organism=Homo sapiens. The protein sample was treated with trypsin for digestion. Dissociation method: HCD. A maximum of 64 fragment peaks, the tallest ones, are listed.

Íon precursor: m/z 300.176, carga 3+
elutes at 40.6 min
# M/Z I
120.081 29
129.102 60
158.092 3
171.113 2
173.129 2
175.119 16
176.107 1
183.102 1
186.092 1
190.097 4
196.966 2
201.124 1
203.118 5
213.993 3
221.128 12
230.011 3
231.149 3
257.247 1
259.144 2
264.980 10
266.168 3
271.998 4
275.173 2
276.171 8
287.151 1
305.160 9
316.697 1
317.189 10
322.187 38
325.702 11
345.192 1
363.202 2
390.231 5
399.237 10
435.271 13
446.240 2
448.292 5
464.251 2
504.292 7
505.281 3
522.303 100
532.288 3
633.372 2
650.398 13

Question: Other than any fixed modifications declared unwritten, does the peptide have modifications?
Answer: The answer is no.

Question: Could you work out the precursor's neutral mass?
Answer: 897.506 Da, the result of (m/z minus 1.00728) times 3.

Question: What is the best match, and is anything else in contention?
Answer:
- TFKSLFR (high, 99%)

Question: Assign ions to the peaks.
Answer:
mz,ion
522.303,y4
322.187,y2
120.081,imm(F)
175.119,y1
435.271,y3
650.398,y5
221.128,a2
325.702,y5²⁺
399.237,y6²⁺
317.189,y5-NH3²⁺
305.160,y2-NH3
276.171,internal FK
504.292,y4-H2O
390.231,y6-H2O²⁺
158.092,y1-NH3
505.281,y4-NH3
363.202,internal FKS
173.129,internal SL-CO
464.251,b4
633.372,y5-NH3
446.240,b4-H2O
201.124,internal SL
316.697,y5-H2O²⁺
345.192,internal FKS-H2O

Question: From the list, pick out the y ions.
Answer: y1, y2, y3, y4, y5 and y6.

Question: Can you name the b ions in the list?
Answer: b4.

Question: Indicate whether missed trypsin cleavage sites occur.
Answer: 1 missed: after K3.